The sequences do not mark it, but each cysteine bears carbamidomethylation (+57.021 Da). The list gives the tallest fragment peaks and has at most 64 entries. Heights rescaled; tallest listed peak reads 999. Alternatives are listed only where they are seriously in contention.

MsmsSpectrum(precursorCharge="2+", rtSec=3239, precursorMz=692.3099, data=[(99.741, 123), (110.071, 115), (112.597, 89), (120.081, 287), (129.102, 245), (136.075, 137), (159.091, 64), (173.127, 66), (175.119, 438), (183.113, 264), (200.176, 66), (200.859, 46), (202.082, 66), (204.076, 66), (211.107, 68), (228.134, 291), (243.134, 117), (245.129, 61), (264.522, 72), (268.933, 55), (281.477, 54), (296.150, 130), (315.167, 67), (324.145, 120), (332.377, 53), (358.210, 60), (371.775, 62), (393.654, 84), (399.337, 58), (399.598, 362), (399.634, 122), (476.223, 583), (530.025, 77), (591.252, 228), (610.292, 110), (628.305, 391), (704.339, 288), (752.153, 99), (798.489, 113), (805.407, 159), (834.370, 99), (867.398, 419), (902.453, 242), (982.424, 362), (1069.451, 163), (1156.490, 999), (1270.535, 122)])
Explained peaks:
mz,ion
175.119,y_1
476.223,y_3
591.252,y_4
704.339,y_5
867.398,y_6
982.424,y_7
1069.451,y_8
1156.490,y_9
1270.535,y_10
228.134,b_2
315.167,b_3
211.107,b_2-NH3
202.082,int NS
136.075,Imm-Y
159.091,Imm-W
Best match: LNSSDYIDWDR (confident)
Mass error: -3.6 ppm | Bonds covered: 9 of 10 | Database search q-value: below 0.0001 | Source protein: TPR_REGION domain-containing protein (A0A3Q0KRJ2) | Observed mass: 1382.605 Da | Order not fixed by the main ion series: W9-D10

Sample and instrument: Organism of origin: Schistosoma mansoni. Recorded for this sample: material: esophageal fragment of adult worm; time: adult, 45 days after mouse infection. Digestion enzyme: trypsin. Instrument of acquisition: Q Exactive HF.